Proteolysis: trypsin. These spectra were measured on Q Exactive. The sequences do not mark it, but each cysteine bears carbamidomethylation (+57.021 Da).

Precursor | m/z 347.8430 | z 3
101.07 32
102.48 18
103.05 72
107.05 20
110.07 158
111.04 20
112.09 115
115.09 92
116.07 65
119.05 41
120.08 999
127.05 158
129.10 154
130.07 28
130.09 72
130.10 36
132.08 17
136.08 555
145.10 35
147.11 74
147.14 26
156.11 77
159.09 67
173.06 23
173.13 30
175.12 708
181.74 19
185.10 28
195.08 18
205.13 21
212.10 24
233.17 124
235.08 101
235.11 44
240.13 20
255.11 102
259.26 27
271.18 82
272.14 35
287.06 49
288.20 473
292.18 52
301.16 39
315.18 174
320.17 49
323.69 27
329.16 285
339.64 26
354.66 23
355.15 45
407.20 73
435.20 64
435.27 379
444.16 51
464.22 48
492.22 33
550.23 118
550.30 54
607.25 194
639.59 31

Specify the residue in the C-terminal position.
Arginine (R)

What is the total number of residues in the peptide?
8 residues in total.

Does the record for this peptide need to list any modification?
No modification to report.

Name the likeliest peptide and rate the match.
GDRYDFIR (prob. 99%)

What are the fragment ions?
112.09 imm R-NH3, 120.08 imm F, 136.08 imm Y, 173.06 b(2)+, 175.12 y(1)+, 271.18 y(2)-NH3+, 272.14 int DR, 288.20 y(2)+, 292.18 int RY-CO, 301.16 a(3)+, 320.17 int RY, 329.16 b(3)+, 435.20 int DRY, 435.27 y(3)+, 464.22 a(4)+, 492.22 b(4)+, 550.23 int DRYD, 550.30 y(4)+, 607.25 b(5)+

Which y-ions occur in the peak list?
y1, y2, y3 and y4.

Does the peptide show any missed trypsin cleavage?
1, on the C-terminal side of R3.

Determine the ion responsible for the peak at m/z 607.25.
Identity of m/z 607.25: b(5)+ - the first 5 residues (GDRYD), charge 1+.